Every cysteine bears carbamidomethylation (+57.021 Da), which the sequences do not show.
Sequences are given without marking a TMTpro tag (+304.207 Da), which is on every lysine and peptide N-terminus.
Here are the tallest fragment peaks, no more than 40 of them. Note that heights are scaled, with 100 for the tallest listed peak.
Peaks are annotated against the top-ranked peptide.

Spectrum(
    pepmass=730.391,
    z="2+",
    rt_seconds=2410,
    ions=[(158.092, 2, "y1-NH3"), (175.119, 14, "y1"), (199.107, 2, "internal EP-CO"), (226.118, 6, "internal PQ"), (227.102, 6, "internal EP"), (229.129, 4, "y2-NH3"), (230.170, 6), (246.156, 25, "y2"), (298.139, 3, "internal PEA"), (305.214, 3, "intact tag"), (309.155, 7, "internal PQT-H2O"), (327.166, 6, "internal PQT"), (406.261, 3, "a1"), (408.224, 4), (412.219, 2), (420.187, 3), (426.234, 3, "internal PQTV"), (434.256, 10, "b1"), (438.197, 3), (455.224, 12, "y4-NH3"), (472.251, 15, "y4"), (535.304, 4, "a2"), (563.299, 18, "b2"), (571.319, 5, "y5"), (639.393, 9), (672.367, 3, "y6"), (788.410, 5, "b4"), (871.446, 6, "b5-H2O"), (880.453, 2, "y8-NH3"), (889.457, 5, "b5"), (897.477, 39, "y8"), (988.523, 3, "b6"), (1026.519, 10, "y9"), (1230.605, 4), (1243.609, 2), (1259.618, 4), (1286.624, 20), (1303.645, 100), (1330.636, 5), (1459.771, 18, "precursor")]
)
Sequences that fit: {"EEPQTVPEAR": "almost certain"}
Formula: C56[13C]7H103N15[15N]2O22 | Calculated mass: 1458.7639 Da | Intensity explained: 60% | Bonds covered: 7 of 9 | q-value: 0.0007 | From protein: Transcription factor JunB (Junb, P09450) | Measured neutral mass: 1458.767 Da

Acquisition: Taxonomy: Mus musculus. Experimental condition: material: chondrocytes; extract: total protein (unenriched); fraction: 04. Proteolysis: trypsin. The instrument in this experiment was Orbitrap Fusion Lumos.